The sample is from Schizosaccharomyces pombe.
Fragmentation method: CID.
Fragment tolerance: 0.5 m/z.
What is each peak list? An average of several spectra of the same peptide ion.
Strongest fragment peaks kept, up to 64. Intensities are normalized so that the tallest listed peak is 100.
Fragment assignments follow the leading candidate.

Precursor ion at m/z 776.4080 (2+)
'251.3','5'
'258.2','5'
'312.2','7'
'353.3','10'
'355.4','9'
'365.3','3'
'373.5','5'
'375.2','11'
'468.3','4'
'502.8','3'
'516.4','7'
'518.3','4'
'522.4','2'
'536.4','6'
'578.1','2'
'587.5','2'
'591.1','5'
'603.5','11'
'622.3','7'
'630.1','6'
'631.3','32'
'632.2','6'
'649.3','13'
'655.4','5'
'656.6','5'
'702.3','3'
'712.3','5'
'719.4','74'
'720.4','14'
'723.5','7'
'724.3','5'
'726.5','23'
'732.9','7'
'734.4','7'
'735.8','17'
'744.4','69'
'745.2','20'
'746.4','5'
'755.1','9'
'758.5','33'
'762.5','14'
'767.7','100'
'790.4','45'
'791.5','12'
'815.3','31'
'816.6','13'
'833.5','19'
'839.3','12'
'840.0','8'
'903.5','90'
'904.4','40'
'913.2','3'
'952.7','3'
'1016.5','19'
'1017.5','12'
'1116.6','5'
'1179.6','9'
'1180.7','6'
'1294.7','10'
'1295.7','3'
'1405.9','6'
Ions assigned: b2 (258.2); y3 (365.3); b4-H2O (518.3); y6 (622.3); b5-H2O (631.3); b5 (649.3); y7-NH3 (702.3); y7 (719.4); y7 13C (720.4); a6 (734.4); b6-H2O (744.4); b6 (762.5); precursor-H2O++ (767.7); y8 (790.4); y8 13C (791.5); b7 (833.5); y9 (903.5); y9 13C (904.4); y10 (1016.5); y10 13C (1017.5); y11 (1179.6); y11 13C (1180.7); y12 (1294.7); y12 13C (1295.7)
Top candidate: EKDYIIAPVTGM(ox)AK
Estimated confidence: firm, 99%
Runners-up: -
Chemical formula: C69H114N16O22S
From protein: Intermembrane lipid transfer protein vps1302 (vps1302, O42926)
Protein positions: 245-258
Order taken from the database: E1-K2, V9-G11, M12-K14